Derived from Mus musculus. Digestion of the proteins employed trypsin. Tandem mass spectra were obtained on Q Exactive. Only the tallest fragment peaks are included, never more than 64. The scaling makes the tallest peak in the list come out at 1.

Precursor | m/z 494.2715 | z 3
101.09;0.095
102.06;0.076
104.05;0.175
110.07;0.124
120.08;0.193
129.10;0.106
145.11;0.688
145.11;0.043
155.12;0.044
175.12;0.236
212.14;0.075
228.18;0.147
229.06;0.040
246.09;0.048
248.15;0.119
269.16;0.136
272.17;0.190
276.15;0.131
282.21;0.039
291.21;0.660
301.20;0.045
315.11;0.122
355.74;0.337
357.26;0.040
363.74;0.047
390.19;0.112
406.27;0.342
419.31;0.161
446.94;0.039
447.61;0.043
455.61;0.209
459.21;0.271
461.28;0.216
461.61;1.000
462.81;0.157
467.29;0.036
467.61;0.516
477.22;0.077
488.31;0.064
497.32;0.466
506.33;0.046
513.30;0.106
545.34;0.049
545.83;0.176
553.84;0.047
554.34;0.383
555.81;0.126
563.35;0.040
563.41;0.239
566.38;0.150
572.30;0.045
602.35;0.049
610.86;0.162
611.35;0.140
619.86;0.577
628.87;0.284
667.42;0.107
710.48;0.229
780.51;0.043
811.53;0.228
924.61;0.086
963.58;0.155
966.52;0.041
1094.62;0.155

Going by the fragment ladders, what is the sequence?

Precursor neutral mass is 1479.793 Da (m/z 494.2715, charge state 3+).

y series, reading in from the C-terminus, initial value water plus a proton (19.018):
y1 291.21: +272.19 = K(+144.10)
y2 563.41: +272.20 = K(+144.10)
y3 710.48: +147.07 = F
y4 811.53: +101.05 = T
y5 924.61: +113.08 = L/I
What is left from the last y ion to MH+: 556.19 = an open gap

b series, N-terminal residue first, counted from a proton (1.007):
b1 276.15: +275.14 = M with the terminal +144.10
b2 390.19: +114.04 = N

Between the cleavages of b 390.19 and y 924.61, by the precursor mass: 167.01 = S(+79.97)

The matched sequence, (+144.10)-MNS(+79.97)LTFK(+144.10)K(+144.10), has a theoretical mass of 1479.789 Da. The mass differences alone cannot distinguish L from I.

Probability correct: 0.99
Matched peaks: {"104.05": "imm M", "120.08": "imm F", "145.11": "cleaved tag", "248.15": "a1", "276.15": "b1", "282.21": "y2++", "291.21": "y1", "355.74": "y3++", "390.19": "b2", "406.27": "y4++", "459.21": "b3-H3PO4", "461.61": "precursor-H3PO4+++", "462.81": "y5++", "497.32": "y6-H3PO4++", "554.34": "y7-H3PO4++", "563.41": "y2", "572.30": "b4-H3PO4", "710.48": "y3", "811.53": "y4", "924.61": "y5"}